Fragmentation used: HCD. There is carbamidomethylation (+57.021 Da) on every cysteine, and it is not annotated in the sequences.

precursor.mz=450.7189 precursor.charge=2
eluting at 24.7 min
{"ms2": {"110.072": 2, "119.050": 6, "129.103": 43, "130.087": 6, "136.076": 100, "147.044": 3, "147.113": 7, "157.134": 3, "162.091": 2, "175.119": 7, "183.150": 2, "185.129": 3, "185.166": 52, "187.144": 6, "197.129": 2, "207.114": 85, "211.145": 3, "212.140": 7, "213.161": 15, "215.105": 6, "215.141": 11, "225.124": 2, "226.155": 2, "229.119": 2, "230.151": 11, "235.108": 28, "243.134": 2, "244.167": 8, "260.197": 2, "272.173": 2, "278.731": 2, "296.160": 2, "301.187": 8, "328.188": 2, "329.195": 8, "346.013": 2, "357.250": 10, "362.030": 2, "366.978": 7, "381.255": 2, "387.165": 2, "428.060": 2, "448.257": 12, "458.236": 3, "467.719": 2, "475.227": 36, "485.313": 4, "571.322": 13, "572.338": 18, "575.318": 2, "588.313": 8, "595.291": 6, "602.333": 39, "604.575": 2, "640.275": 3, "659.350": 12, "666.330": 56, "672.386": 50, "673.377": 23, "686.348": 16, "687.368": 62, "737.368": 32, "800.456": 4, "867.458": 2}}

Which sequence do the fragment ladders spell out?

For precursor m/z 450.7189 and charge 2+: neutral mass 899.423 Da.

The y-ion series, read from the C-terminus, with a start of 19.018 (water plus a proton):
y1 147.113: +128.095 = K
y2 244.167: +97.054 = P
y3 301.187: +57.020 = G
y4 448.257: +147.070 = F
y5 595.291: +147.034 = M(+15.99)
y6 666.330: +71.039 = A
y7 737.368: +71.038 = A
End of the y ladder to MH+: 163.06 = Y

For the matched peptide, YAAM(+15.99)FGPK, the calculated mass is 899.421 Da.

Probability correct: 99%
What each peak is: y1-18 at 129.10, y1-17 at 130.09, imm(Y) at 136.08, y1 at 147.11, a2 at 207.11, y2-18 at 226.16, b2 at 235.11, y2 at 244.17, y3 at 301.19, y4 at 448.26, y5 at 595.29, y6-64 at 602.33, y6 at 666.33, y7 at 737.37